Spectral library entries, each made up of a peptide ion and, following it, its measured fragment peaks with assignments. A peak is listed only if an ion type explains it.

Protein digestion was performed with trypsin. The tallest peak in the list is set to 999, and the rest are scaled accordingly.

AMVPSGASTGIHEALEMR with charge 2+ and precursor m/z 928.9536
185.091 14 int PS
203.085 170 b2
302.154 26 b3
306.160 52 y2
313.151 41 int PSGA
400.182 12 int PSGAS
435.203 19 y3
548.288 16 y4
619.323 44 y5
748.365 51 y6
885.426 124 y7
998.509 24 y8
1055.530 87 y9
1156.579 65 y10
1243.610 131 y11
1314.645 12 y12
1371.670 108 y13
1440.693 16 y14-H2O
1458.701 136 y14
1537.744 85 y15-H2O
1555.754 999 y15
1654.823 85 y16
Est. probability: 99%